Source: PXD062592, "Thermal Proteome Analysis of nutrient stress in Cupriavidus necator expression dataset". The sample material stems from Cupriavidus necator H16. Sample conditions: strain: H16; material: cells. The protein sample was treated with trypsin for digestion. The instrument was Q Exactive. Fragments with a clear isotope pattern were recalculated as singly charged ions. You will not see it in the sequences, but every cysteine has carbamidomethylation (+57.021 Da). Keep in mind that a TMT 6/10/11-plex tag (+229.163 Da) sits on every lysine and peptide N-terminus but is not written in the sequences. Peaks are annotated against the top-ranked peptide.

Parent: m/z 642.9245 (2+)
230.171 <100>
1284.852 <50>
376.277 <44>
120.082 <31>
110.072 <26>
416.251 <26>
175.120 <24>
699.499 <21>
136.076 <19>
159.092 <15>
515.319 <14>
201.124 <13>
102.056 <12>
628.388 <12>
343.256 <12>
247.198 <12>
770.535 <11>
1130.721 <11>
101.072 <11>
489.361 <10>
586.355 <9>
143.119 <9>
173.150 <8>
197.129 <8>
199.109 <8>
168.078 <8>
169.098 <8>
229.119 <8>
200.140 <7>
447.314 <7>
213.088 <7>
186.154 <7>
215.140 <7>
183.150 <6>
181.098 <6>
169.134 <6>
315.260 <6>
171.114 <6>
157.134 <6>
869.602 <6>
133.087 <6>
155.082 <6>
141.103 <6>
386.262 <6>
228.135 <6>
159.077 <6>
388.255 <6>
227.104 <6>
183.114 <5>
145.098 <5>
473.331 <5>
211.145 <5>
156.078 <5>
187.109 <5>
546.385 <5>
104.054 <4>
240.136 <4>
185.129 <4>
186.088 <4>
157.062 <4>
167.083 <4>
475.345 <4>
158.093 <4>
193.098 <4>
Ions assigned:
y(1): 376.28
y(2): 489.36
y(4): 699.50
y(5): 770.54
y(6): 869.60
b(1): 416.25
b(2): 515.32
b(3): 586.36
a(1): 388.26
p: 1284.85
imm(W): 159.09
whole tag: 230.17
Top candidate: WVAPILK
Conf.: confident
Formula: C58[13C]8H107N11[15N]2O12; Calculated monoisotopic mass: 1283.8371 Da; Mass error: -2.1 ppm; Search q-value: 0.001; Source protein: Glucose-6-phosphate 1-dehydrogenase (zwf2, Q0K136); Residues: 455-461; Protein's organism: Cupriavidus necator; Precursor neutral mass: 1283.834 Da